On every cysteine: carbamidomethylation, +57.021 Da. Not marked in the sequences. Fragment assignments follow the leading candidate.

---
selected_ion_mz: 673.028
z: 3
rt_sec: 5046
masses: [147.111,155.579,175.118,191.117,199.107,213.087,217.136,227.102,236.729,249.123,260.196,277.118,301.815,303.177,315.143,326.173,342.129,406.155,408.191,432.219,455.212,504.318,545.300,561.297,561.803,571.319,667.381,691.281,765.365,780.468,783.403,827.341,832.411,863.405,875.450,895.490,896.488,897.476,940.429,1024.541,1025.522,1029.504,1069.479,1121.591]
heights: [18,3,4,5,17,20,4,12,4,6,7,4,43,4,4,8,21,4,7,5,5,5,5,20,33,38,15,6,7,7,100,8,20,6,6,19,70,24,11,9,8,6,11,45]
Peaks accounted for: 147.11 y_1, 199.11 b_2-NH3, 213.09 internal-PD, 227.10 internal-PE, 260.20 y_2, 326.17 b_7-NH3++, 342.13 internal-PED, 455.21 internal-DLPE, 504.32 y_4, 561.30 y_9++, 561.80 b_11++, 571.32 b_6, 667.38 y_5, 780.47 y_6, 783.40 b_8, 895.49 y_7, 896.49 b_9, 1024.54 y_8, 1121.59 y_9
Proposed peptide: KSNGLAPDLPEDLYMLIK, secure, 99%
Mods: none
Chemical formula: C91H149N21O28S
Matched intensity: 69%
Bond coverage: 10 of 17
Protein match: Small ribosomal subunit protein uS15 N-terminal domain-containing protein (SMACR_00420, A0A8S8ZUF8)
Position in protein: 76-93
Protein's organism: Sordaria macrospora

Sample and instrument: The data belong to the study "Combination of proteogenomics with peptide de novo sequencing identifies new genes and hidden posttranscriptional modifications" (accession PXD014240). Sample: Sordaria macrospora. Recorded for this sample: strain: R19027 (wild type); genotype: wild type; genome: PRJNA391581; material: mycelium; time: 7 days; medium: BMM liquid medium; method: trypsin digestion, pH 8. The protein sample was treated with trypsin for digestion.